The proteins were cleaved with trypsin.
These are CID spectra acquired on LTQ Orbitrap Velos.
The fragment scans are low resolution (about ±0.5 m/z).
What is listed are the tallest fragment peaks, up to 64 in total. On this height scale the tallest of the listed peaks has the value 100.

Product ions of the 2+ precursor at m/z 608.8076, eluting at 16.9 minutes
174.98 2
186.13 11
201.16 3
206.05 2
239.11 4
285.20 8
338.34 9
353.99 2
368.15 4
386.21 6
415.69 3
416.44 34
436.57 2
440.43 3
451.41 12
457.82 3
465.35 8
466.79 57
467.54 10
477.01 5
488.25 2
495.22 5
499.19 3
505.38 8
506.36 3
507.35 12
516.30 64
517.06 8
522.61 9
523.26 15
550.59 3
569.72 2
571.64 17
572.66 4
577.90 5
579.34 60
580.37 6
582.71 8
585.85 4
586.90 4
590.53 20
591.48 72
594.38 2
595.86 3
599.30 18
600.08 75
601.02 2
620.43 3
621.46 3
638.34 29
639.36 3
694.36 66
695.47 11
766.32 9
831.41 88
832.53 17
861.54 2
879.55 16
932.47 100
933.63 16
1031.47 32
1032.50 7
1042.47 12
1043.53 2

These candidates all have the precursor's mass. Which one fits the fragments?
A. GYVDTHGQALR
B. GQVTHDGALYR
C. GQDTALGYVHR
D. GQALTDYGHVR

Select B (GQVTHDGALYR). Matched b and y ions per candidate: 5 for A, 21 for B, 7 for C and 7 for D.

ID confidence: 99%
What each peak is: 174.98 y1; 186.13 b2; 285.20 b3; 338.34 y2; 368.15 b4-H2O; 386.21 b4; 416.44 y7++; 451.41 y3; 466.79 y8++; 505.38 y4-NH3 or b5-H2O; 507.35 y9-H2O++; 516.30 y9++; 523.26 b5; 579.34 y5; 600.08 precursor-H2O++; 620.43 b6-H2O; 638.34 b6; 639.36 b6 M+1; 694.36 y6; 695.47 y6 M+1; 766.32 b8; 831.41 y7; 832.53 y7 M+1; 861.54 b9-H2O; 879.55 b9; 932.47 y8; 933.63 y8 M+1; 1031.47 y9; 1032.50 y9 M+1; 1042.47 b10; 1043.53 b10 M+1